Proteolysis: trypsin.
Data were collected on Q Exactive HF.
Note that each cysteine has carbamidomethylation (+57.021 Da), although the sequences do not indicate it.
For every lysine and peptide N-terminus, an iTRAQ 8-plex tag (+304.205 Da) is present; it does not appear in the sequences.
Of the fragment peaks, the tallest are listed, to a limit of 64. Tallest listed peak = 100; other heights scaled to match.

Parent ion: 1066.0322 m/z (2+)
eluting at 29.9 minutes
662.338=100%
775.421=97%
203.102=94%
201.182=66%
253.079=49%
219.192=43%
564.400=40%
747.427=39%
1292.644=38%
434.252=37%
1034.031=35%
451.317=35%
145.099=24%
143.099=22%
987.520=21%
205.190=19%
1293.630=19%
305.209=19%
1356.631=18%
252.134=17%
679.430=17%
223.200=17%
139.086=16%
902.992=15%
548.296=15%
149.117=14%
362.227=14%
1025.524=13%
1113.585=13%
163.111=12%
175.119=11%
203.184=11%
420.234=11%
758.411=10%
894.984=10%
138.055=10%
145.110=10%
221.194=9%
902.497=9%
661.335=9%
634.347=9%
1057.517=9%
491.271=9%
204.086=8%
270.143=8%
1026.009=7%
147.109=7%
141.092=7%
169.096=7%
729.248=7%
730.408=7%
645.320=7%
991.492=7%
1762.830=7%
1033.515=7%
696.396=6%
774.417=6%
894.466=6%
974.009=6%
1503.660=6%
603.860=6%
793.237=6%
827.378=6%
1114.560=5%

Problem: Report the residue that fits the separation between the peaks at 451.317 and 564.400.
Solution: The match is leucine or isoleucine (L/I): gap 113.083, residue mass 113.084.

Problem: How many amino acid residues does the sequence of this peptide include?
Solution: Residues: 13.

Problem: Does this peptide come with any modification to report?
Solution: Yes, record oxidation on M7.

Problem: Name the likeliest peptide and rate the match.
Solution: ENNIPCM[+15.9949]SADDLK - confident

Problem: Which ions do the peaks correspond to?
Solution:
305.21	whole tag
434.25	b1
451.32	y1
548.30	b2
564.40	y2
634.35	a3
662.34	b3
679.43	y3
747.43	a4
775.42	b4
1034.03	prec-CH4SO^2+
1057.52	prec-NH3^2+
1292.64	y9-CH4SO
1356.63	y9
1503.66	b11-CH4SO